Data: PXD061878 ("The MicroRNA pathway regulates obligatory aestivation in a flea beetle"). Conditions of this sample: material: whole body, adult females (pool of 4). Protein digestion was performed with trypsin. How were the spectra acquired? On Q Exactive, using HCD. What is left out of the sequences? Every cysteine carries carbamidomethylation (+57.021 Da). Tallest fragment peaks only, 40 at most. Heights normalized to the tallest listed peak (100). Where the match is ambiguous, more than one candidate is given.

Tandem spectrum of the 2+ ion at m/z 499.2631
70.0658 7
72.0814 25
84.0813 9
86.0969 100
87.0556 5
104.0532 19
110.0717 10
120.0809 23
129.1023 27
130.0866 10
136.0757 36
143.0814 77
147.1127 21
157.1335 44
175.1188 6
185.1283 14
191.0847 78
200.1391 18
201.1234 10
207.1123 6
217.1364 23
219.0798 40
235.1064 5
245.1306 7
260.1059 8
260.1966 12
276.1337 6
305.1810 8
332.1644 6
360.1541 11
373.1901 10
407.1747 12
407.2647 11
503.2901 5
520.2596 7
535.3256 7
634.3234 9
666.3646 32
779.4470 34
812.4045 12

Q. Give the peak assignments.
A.
Imm-K-NH3	84.0813
Imm-L/I	86.0969
Imm-M	104.0532
Imm-F	120.0809
y1-H2O	129.1023
y1-NH3	130.0866
y1	147.1127
a2	191.0847
internal MI-CO	217.1364
b2	219.0798
internal MI	245.1306
internal MQ	260.1059
y2	260.1966
internal QF	276.1337
b3	332.1644
internal IMQ	373.1901
internal MQF	407.1747
y3	407.2647
internal IMQF	520.2596
y4	535.3256
y5	666.3646
y6	779.4470

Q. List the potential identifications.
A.
1. SMIMQFIK - 99%

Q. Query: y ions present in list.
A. y1, y2, y3, y4, y5 and y6.

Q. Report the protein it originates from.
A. Dynamin (PSYICH_LOCUS11145, A0A9P0D2L6), residues 159 to 166.

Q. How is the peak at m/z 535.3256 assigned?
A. m/z 535.3256 is assigned as y4, that is, the last 4 residues (QFIK), charge 1+.